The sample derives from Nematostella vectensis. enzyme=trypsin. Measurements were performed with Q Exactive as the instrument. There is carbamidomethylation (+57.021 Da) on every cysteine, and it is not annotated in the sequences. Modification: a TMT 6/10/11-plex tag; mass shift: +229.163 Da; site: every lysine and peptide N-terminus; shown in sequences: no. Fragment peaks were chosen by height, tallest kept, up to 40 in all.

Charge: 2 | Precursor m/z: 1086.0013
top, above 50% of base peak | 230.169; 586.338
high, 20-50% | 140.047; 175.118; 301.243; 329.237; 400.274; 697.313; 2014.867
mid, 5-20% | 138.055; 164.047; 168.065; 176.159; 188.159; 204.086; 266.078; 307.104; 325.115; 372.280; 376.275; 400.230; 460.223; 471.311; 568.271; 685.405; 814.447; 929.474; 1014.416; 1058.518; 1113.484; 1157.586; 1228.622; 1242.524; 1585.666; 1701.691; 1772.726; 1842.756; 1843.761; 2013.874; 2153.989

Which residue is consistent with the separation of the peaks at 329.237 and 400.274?
Gap of 71.037 observed, consistent with residue mass 71.037 for alanine (A).

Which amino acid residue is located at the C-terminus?
Residue: arginine (R).

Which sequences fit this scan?
VAADVEDEVAMDEYTER, 0.99

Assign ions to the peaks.
y1 175.118; whole tag 230.169; a1 301.243; b1 329.237; a2 372.280; b2 400.274; b3 471.311; y4 568.271; b4 586.338; b5 685.405; y5 697.313; b6 814.447; b7 929.474; y8 1014.416; b8 1058.518; y9 1113.484; b9 1157.586; b10 1228.622; y10 1242.524; y13 1585.666; y16 1842.756